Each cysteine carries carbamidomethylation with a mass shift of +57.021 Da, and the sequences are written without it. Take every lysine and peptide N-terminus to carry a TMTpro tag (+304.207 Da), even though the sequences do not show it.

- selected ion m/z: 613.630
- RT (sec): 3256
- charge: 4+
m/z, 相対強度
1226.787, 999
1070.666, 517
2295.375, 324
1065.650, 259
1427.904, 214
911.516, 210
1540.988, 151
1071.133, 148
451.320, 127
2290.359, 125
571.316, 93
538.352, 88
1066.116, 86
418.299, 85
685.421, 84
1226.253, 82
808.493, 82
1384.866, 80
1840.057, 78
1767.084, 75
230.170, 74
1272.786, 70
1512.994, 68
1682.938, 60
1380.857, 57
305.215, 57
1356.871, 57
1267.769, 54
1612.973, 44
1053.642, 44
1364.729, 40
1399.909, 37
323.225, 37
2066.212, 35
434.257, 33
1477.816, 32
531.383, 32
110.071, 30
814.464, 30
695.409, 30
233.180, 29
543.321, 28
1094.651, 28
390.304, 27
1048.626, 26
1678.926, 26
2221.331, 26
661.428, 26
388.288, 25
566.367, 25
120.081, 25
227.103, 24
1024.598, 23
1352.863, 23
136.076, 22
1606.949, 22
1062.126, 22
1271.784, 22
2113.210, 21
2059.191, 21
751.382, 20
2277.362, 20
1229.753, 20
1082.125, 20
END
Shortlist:
1. KKEEIPEFSK, 0.99
PTMs: only the fixed ones
Monoisotopic mass: 2450.4891 Da
Backbone bonds with an ion: 6 of 9
Measured neutral mass: 2450.491 Da
Order taken from the database: K1-E4
Matched peaks:
mz,ion
451.32,y1
538.35,y2
685.42,y3
814.46,y4
911.52,y5
1024.60,y6
1427.90,b4
1540.99,b5
1767.08,b7
1399.91,a4
1512.99,a5
1226.25,prec++
120.08,immonium F
305.22,cleaved tag

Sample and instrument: The sample is from Rattus norvegicus. Recorded for this sample: material: hippocampus; time: young adult (8 weeks old at start); tmt mix: ethanol gavage and water gavage rats; fraction: 10. Proteolytic enzyme: trypsin. Recorded on Q Exactive HF.